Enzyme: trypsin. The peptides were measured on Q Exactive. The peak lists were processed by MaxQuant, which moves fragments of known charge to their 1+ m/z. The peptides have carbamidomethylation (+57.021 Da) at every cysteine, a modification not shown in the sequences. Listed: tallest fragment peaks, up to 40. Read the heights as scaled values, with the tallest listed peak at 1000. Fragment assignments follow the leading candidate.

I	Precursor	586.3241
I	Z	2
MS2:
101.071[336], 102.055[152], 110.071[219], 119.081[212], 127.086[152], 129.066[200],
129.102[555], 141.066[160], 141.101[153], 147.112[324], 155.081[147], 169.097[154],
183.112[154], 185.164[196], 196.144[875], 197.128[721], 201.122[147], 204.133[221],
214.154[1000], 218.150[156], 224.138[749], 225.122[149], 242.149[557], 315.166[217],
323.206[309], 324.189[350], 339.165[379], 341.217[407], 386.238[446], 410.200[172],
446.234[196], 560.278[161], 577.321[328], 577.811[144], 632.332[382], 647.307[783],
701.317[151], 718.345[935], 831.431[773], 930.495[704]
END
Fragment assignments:
101.071 → a1
129.102 → y1-H2O
147.112 → y1
204.133 → y2
214.154 → a2
224.138 → b2-H2O
225.122 → b2-NH3
242.149 → b2
315.166 → y3-NH3
323.206 → b3-H2O
324.189 → b3-NH3
341.217 → b3
446.234 → y4
560.278 → y5
577.321 → p-H2O^2
577.811 → p-NH3^2
647.307 → y6
701.317 → y7-NH3
718.345 → y7
831.431 → y8
930.495 → y9
Best hit: QLVLASNNQGK (prob. 0.99)
Matched intensity: 64%
Bond coverage: 8 of 10
Measured neutral mass: 1170.634 Da
Stretches of unproven order: Q1-L2, N8-Q9